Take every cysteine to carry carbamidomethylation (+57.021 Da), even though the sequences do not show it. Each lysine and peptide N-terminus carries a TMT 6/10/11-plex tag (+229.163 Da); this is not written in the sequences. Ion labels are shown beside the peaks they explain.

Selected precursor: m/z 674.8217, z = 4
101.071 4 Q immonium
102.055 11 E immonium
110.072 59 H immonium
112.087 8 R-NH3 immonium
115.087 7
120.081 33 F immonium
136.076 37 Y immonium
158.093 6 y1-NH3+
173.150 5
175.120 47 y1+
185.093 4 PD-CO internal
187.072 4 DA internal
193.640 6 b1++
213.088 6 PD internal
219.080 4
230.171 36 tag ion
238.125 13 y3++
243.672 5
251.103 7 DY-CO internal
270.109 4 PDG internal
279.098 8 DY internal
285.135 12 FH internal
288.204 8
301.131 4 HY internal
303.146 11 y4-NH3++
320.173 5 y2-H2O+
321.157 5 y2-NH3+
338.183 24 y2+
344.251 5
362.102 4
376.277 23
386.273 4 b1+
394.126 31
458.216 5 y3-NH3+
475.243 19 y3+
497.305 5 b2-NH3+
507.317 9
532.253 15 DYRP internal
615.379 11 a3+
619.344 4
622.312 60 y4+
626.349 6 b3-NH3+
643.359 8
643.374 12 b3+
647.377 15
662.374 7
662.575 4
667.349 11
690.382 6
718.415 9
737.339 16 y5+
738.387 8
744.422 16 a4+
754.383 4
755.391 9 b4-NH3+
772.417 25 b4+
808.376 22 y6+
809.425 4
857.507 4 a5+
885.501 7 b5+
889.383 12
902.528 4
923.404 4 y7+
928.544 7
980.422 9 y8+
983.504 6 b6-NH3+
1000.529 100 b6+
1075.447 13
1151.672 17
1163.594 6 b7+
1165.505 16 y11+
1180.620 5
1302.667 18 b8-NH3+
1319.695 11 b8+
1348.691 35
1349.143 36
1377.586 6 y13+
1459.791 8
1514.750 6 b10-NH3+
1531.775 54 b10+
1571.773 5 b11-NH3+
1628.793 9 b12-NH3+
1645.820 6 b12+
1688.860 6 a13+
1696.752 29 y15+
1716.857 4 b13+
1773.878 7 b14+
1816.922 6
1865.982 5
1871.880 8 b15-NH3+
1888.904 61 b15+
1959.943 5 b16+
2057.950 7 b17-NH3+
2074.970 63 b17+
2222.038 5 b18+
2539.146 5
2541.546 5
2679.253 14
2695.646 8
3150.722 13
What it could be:
1) RQEEIDYRPDGGAGDADFHYR (99%)
PTMs: only the fixed ones | Formula: C113[13C]4H171N34[15N]O39 | Theoretical neutral mass: 2695.2578 Da | Precursor mass error: -0.0 ppm | Bonds covered: 17 of 20 | Protein: Chloride channel CLIC-like protein 1 (CLCC1, Q96S66) | Order taken from the database: Q2-E3, P9-D10

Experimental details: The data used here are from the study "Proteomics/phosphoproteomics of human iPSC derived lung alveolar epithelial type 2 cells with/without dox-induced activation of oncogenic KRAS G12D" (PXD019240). Source species: Homo sapiens. Sample conditions: strain: iPSC line with NKX2-1 GFP and SFTPC tdTomato reporters; material: iPSC-derived alveolar epithelial type 2 cells; genotype: doxycycline-inducible KRAS G12D in AAVS1; extract: whole proteome; tmt mix: doxycycline vs vehicle. Protease for the digest: trypsin. What were the spectra measured on? Q Exactive HF-X. These are deconvoluted peaks, so an ion of higher charge, the precursor included, can appear at its 1+ m/z.